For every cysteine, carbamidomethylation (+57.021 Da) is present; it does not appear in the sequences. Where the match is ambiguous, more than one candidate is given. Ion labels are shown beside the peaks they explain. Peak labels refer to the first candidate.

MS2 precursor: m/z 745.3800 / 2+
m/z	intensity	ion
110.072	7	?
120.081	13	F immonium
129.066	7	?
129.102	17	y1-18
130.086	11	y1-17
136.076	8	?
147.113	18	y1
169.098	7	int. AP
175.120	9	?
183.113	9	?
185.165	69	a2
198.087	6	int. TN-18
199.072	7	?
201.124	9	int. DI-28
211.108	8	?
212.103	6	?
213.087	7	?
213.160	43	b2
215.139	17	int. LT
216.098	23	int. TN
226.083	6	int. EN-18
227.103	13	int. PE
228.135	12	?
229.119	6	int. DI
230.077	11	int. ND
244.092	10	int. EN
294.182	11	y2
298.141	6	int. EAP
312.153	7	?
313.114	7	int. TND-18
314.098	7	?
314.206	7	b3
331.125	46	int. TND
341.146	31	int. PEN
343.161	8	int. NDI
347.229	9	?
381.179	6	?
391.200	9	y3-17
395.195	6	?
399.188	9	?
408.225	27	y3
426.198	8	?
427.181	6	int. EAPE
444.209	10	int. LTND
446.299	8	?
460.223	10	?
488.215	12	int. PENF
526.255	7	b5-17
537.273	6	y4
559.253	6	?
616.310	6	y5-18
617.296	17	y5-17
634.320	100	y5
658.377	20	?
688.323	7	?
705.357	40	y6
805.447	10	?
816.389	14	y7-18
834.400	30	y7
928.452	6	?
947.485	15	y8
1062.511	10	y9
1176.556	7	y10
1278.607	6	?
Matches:
#1 VLTNDIEAPENFK (very high, 99%)
PTMs: none
Molecular formula: C66H104N16O23
Backbone bonds with an ion: 11 of 12
Taxon: Homo sapiens
Neutral mass: 1488.745 Da
Order not shown by the fragments: V1-L2
Probable second peptide in the scan: LNENTDFPDVTVK (2+, m/z 746.37): b2 228.135; y3 347.229; y4 446.299; y6 658.377; y7 805.447

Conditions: Sample species: Homo sapiens. Sample details: material: ejaculated spermatozoa. The peptides result from digestion with trypsin. MS/MS fragmentation: HCD.